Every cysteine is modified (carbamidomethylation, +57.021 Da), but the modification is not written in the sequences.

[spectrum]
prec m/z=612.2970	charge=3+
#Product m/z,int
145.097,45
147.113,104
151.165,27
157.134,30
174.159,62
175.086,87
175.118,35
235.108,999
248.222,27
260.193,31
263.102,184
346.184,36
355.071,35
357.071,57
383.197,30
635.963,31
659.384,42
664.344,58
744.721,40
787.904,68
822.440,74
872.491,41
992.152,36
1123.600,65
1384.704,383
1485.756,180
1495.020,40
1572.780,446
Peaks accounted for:
147.113: y1
260.193: y2
659.384: y5
822.440: y6
1123.600: y9
664.344: y11^2
1384.704: y12
1485.756: y13
1572.780: y14
263.102: b2
235.108: a2
Possible sequences:
* DFSTGGFGMIYRDQLK, probability 0.99
Mods: none
Chemical formula: C82H123N21O25S
Calculated mass: 1833.8720 Da
Precursor error: -1.5 ppm
Explained intensity: 78%
Protein match: DNA replication licensing factor mcm-5 (mcm-5, Q21902)
Organism: Caenorhabditis elegans
Observed mass: 1833.869 Da

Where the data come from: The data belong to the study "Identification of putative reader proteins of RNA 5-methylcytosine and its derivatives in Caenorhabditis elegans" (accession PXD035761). In terms of species, the sample is from Caenorhabditis elegans. Conditions of this sample: material: whole worm lysate, RNA bait pulldown; time: gravid adult; medium: NGM plates with E. coli HB101. Cleavage enzyme: trypsin. Instrument | Q Exactive. Charge deconvolution was applied to those fragments whose charge was readable.